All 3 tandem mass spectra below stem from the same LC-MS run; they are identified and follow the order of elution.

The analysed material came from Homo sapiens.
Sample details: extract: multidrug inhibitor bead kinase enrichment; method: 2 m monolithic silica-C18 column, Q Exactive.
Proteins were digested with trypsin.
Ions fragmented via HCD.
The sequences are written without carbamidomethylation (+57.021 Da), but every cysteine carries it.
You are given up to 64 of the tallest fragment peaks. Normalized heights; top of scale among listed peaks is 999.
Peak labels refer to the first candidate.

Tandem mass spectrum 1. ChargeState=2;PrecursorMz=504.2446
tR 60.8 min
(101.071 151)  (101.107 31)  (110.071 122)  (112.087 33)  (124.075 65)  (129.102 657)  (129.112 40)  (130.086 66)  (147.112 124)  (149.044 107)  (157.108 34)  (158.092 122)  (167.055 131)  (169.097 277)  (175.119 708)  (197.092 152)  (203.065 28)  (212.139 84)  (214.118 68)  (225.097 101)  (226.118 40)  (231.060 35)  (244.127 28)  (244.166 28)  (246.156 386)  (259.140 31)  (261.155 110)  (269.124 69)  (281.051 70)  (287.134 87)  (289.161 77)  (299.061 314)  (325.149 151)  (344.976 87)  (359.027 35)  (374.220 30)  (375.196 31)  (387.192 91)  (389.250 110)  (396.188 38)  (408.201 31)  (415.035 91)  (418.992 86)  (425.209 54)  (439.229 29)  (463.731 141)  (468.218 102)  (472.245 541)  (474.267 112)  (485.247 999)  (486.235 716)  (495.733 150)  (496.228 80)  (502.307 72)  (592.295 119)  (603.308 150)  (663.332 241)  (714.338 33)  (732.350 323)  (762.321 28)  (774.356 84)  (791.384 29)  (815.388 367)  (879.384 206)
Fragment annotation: y1 +R at 175.119 | y2 +A at 246.156 | y3 +E at 375.196 | y4 +V at 474.267 | y5 +E at 603.308 | y6 +E at 732.350 | y7 +M(+15.99) at 879.384 | y1-H2O at 157.108 | y1-NH3 at 158.092 | y6-H2O at 714.338 | y7-CH4SO at 815.388 | b2-CH4SO at 212.139 | a1 at 101.107 | precursor-CH4SO++ at 472.245 | precursor-NH3++ at 495.733 | R-NH3 immonium at 112.087 | R immonium at 129.112
Top candidate: KM(+15.99)EEVEAR, firm, 99%

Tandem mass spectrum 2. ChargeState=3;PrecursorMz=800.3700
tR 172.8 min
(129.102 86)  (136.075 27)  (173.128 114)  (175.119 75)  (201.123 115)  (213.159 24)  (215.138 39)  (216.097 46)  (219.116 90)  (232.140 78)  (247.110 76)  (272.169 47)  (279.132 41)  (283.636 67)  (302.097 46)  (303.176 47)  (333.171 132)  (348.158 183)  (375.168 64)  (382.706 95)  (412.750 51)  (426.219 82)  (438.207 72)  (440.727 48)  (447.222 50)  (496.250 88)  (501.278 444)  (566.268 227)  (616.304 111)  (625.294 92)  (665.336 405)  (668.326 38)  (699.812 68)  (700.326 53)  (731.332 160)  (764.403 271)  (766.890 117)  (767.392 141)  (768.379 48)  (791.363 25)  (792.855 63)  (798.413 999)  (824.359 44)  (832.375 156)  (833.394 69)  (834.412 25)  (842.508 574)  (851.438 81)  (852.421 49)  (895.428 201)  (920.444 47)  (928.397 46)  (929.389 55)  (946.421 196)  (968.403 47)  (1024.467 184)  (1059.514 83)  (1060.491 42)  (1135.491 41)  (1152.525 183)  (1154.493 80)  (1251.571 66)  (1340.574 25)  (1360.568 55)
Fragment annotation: y1 +R at 175.119 | y2 +G at 232.140 | y3 +A at 303.176 | y5 +PT at 501.278 | y6 +D at 616.304 | y7 +D at 731.332 | y8 +T at 832.375 | y9 +N at 946.421 | y10 +L at 1059.514 | b5 at 438.207 | b6 +Q at 566.268 | b6++ at 283.636 | b7 +V at 665.336 | b7++ at 333.171 | b8 +V at 764.403 | b8++ at 382.706 | b9 +S at 851.438 | b9++ at 426.219 | y9-NH3 at 929.389 | b9-NH3 at 834.412 | int(N(+0.98)GE) at 302.097
Top candidate: HGGSVQVVSSTN(+0.98)GELNTDDPTAGR, firm, 98%

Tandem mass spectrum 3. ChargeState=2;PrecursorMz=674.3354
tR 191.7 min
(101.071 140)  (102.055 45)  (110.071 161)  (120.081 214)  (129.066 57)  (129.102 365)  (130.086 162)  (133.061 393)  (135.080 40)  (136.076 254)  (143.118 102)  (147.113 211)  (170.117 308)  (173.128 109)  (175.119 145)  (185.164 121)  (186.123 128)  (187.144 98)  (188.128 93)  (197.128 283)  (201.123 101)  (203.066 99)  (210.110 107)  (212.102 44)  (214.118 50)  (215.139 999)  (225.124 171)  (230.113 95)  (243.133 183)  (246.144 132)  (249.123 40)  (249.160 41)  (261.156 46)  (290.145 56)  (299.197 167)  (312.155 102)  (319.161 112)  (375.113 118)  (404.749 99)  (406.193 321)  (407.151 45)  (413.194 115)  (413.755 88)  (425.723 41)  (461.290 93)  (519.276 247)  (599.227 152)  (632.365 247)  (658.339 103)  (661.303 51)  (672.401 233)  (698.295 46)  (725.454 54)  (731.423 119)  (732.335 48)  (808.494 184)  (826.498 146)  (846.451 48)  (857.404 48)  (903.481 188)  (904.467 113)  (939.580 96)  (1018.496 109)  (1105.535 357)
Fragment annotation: y1 +K at 147.113 | y3 +GN(+0.98) at 319.161 | y4 +S at 406.193 | y5 +I at 519.276 | y6 +I at 632.365 | y7 +V at 731.423 | y8 +D at 846.451 | y9 +G at 903.481 | y10 +D at 1018.496 | y11 +S at 1105.535 | b2 +EI at 243.133 | y1-H2O at 129.102 | y1-NH3 at 130.086 | b2-H2O at 225.124 | b3-H2O at 312.155 | b6-H2O at 599.227 | b7-H2O at 698.295 | a1 at 102.055 | a2 at 215.139 | int(IS-CO) at 173.128 | int(IS) at 201.123 | int(SD) at 203.066 | int(SDGD) at 375.113
Top candidate: EISDGDVIISGN(+0.98)K, firm, 99%